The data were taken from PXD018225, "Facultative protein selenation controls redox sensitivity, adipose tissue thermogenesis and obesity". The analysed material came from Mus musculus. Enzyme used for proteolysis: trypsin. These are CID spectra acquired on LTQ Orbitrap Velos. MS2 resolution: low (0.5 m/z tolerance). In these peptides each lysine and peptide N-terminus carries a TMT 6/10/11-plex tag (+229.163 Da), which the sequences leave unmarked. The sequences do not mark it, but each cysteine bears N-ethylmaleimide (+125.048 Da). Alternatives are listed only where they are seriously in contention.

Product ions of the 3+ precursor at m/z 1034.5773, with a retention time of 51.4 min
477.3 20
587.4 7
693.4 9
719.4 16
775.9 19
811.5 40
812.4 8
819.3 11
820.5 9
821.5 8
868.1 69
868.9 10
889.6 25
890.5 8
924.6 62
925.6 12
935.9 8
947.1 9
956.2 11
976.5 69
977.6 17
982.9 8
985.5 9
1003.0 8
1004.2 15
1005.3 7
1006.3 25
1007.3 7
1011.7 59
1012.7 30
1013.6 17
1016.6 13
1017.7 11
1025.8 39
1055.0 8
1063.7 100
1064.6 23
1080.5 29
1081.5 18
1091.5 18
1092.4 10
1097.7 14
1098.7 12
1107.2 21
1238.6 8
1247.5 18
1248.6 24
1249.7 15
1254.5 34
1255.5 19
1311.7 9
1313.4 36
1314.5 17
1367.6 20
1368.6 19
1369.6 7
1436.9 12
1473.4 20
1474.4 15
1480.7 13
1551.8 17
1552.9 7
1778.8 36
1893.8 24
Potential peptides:
  HIENGQGDKIAIIYDSPVTDTK, probability 0.99
Elemental formula: C129[13C]12H228N31[15N]3O43; Calculated monoisotopic mass: 3100.7013 Da; Mass error: +2.8 ppm; From protein: Acyl-CoA synthetase short-chain family member 3, mitochondrial (Acss3, Q14DH7); Position in protein: 115-136; Organism: Mus musculus; Precursor neutral mass: 3100.710 Da; Order not fixed by the main ion series: H1-I2, E3-Q6, G7-D8, P17-V18, T19-D20, T21-K22
Peak labels:
477.3 20 y2
587.4 7 none
693.4 9 y4
719.4 16 b9++
775.9 19 b10++
811.5 40 b11++
812.4 8 none
819.3 11 none
820.5 9 none
821.5 8 none
868.1 69 b12++
868.9 10 none
889.6 25 none
890.5 8 none
924.6 62 b13++
925.6 12 none
935.9 8 none
947.1 9 none
956.2 11 none
976.5 69 y7
977.6 17 y7 13C
982.9 8 none
985.5 9 none
1003.0 8 y14-NH3++ or y14-H2O++
1004.2 15 none
1005.3 7 none
1006.3 25 b14++
1007.3 7 none
1011.7 59 y14++
1012.7 30 none
1013.6 17 none
1016.6 13 none
1017.7 11 none
1025.8 39 none
1055.0 8 none
1063.7 100 b15++
1064.6 23 none
1080.5 29 b8
1081.5 18 b8 13C
1091.5 18 y8
1092.4 10 y8 13C
1097.7 14 y16++
1098.7 12 none
1107.2 21 b16++
1238.6 8 none
1247.5 18 none
1248.6 24 none
1249.7 15 none
1254.5 34 y9
1255.5 19 y9 13C
1311.7 9 y20++
1313.4 36 b20++
1314.5 17 none
1367.6 20 y10
1368.6 19 y10 13C
1369.6 7 none
1436.9 12 none
1473.4 20 none
1474.4 15 none
1480.7 13 y11
1551.8 17 y12
1552.9 7 y12 13C
1778.8 36 none
1893.8 24 none